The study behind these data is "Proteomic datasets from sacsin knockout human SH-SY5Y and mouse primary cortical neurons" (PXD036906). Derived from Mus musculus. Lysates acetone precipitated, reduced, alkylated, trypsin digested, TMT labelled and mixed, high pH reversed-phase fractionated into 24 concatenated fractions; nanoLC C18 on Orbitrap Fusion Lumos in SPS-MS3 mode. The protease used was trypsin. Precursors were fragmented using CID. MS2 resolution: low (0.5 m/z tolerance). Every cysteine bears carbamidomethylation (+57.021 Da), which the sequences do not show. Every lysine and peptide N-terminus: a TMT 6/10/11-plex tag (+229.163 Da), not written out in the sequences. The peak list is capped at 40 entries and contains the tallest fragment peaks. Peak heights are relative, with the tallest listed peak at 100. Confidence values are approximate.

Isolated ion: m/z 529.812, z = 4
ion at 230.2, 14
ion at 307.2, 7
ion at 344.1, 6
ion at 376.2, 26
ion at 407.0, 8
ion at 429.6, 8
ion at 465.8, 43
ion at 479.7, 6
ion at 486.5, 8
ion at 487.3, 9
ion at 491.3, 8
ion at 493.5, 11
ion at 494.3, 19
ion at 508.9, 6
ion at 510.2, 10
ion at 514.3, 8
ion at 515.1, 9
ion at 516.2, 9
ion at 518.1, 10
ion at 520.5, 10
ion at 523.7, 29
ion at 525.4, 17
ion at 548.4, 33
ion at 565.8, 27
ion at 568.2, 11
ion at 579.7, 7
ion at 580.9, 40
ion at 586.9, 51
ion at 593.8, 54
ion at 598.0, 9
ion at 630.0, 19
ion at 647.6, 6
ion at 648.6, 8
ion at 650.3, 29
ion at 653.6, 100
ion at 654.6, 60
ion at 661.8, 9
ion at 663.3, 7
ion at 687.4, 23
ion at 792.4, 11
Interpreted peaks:
376.2: y1
429.6: b5 2+
465.8: y6 2+
491.3: y2
516.2: b2-NH3
520.5: b7-H2O 2+
525.4: prec-H2O 4+
548.4: y3
565.8: y8 2+
580.9: y13 3+
593.8: b8 2+
650.3: b9 2+
687.4: y10 2+ or y4-NH3
792.4: y12 2+
Proposed sequence: FRPLNEAEILRGDK
Confidence: 0.99
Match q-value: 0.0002 | Order not shown by the fragments: P3-N5, A7-E8, L10-R11